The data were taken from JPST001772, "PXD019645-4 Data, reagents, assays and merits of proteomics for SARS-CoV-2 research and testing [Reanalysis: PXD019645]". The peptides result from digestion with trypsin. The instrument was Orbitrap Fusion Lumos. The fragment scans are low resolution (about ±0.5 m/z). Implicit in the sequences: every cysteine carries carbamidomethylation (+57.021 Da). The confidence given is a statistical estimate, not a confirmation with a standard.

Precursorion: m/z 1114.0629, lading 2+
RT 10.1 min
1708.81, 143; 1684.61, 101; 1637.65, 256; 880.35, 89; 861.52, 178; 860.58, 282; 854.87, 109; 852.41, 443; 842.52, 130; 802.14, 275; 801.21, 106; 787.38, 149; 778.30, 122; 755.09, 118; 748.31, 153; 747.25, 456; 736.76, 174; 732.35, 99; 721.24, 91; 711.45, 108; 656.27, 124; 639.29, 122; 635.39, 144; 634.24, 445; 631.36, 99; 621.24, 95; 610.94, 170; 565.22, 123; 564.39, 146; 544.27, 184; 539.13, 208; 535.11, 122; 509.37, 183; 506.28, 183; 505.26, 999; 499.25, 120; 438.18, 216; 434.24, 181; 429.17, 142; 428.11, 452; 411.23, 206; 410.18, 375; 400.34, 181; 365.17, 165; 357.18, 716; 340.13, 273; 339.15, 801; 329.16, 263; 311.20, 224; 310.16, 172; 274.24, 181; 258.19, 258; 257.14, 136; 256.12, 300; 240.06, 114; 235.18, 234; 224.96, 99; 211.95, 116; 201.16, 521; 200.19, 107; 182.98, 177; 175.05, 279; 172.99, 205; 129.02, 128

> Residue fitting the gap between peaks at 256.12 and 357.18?
The gap comes to 101.06. The residue that fits is threonine (T), residue mass 101.05.

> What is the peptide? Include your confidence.
VGVTVAQTTM[+15.9949]EPHLLEACVR (confident, 98%)

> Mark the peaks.
ion	m/z
a2	129.02
y1	175.05
b3	256.12
y2	274.24
a4	329.16
b4-H2O	339.15
b4	357.18
y3	434.24
b5-H2O	438.18
a6	499.25
y4	505.26
y4 M+1	506.28
b6-H2O	509.37
y5	634.24
y5 M+1	635.39
y6	747.25
y6 M+1	748.31
y7	860.58
y7 M+1	861.52

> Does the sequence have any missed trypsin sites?
No missed cleavages.

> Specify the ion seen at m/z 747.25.
The m/z 747.25 peak is y6, meaning the last 6 residues (LEACVR), charge 1+.

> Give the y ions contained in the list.
y1, y2, y3, y4, y5, y6 and y7.